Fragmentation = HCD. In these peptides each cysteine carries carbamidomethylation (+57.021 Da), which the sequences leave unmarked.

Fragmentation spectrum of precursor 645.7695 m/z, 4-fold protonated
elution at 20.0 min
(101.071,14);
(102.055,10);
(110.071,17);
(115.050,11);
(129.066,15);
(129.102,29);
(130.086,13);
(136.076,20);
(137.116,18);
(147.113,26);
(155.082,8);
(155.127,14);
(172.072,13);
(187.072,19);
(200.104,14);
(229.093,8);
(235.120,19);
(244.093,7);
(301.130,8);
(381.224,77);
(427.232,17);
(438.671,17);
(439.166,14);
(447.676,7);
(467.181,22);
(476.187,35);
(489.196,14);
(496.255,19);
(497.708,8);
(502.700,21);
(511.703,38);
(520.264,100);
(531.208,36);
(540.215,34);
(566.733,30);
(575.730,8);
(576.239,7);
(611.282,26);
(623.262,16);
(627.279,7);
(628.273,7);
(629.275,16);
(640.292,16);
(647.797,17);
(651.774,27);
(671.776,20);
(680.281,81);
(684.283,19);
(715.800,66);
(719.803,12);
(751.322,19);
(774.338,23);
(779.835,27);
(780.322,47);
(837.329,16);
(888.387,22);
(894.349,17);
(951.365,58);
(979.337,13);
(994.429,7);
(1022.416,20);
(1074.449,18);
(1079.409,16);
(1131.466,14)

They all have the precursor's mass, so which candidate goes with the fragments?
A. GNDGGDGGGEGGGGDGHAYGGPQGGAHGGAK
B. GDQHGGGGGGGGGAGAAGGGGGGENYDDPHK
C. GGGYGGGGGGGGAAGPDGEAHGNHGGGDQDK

Candidate B.

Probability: 0.99
Ions assigned:
147.113	y1
381.224	y3
496.255	y4
611.282	y5
774.338	y6
888.387	y7
1074.449	y9
1131.466	y10
623.262	y12(2+)
651.774	y13(2+)
680.281	y14(2+)
715.800	y15(2+)
751.322	y16(2+)
779.835	y17(2+)
837.329	b11
894.349	b12
447.676	b12(2+)
951.365	b13
476.187	b13(2+)
1022.416	b14
511.703	b14(2+)
1079.409	b15
540.215	b15(2+)
575.730	b16(2+)
129.102	y1-H2O
130.086	y1-NH3
671.776	y14-NH3(2+)
438.671	b12-H2O(2+)
439.166	b12-NH3(2+)
467.181	b13-H2O(2+)
502.700	b14-H2O(2+)
531.208	b15-H2O(2+)
566.733	b16-H2O(2+)
115.050	internal GG
129.066	internal GA
172.072	internal GGG
187.072	internal GE
200.104	internal AGA
229.093	internal GGGG
235.120	internal PH
244.093	internal DQ
101.071	immonium Q
102.055	immonium E
110.071	immonium H
136.076	immonium Y